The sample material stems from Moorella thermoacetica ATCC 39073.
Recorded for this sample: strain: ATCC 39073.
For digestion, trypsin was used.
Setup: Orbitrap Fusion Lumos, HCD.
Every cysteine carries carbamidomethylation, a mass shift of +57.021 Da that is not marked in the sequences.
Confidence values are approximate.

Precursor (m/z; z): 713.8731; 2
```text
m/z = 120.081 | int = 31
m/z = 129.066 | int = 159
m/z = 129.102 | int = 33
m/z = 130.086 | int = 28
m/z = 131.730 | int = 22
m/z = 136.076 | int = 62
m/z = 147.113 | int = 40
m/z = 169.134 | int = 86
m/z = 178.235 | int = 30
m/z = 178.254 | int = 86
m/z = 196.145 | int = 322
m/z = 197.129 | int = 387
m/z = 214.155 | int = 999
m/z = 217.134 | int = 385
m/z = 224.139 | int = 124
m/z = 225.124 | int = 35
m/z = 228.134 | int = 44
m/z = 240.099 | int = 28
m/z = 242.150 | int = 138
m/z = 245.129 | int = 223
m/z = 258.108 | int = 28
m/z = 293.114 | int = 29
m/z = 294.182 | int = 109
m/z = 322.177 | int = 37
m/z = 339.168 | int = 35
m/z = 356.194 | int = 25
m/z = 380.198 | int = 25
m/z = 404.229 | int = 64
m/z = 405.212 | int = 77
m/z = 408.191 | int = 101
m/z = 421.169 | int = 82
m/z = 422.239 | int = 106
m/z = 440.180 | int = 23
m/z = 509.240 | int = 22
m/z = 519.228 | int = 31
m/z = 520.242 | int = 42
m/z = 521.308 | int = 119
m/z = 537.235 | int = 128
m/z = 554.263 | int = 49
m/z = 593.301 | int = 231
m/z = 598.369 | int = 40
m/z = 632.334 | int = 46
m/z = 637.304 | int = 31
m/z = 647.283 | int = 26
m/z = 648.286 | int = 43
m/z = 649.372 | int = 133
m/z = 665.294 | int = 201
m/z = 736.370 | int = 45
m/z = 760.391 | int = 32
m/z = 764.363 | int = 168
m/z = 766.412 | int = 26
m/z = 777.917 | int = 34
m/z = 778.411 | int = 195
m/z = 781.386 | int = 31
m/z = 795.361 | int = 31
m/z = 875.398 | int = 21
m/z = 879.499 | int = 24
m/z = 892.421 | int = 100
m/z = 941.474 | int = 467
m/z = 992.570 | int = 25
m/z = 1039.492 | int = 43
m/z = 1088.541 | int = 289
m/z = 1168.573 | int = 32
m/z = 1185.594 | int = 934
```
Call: QIPFYEQVQFK (very high)
Modified residues: none
Chemical formula: C69H99N15O18
Bonds covered: 9 of 10
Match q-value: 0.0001
Residues whose order the peaks leave open: Q1-I2
Ions assigned: 214.155 (a2), 1185.594 (y9), 941.474 (y7), 217.134 (int. PF-CO), 1088.541 (y8), 593.301 (y9 2+), 245.129 (int. PF), 665.294 (int. PFYEQ), 778.411 (y6), 764.363 (int. PFYEQV), 242.150 (b2), 649.372 (y5), 537.235 (int. PFYE), 224.139 (b2-H2O), 521.308 (y4), 294.182 (y2), 422.239 (y3), 408.191 (int. PFY), 421.169 (int. YEQ), 405.212 (y3-NH3), 404.229 (y3-H2O), 136.076 (Y immonium), 228.134 (int. QV), 520.242 (int. YEQV), 147.113 (y1), 322.177 (b3-NH3), 225.124 (b2-NH3), 129.102 (y1-H2O), 1168.573 (y9-NH3), 120.081 (F immonium), 293.114 (int. YE), 240.099 (int. EQ-H2O), 258.108 (int. EQ), 130.086 (y1-NH3), 356.194 (int. QVQ), 440.180 (int. FYE)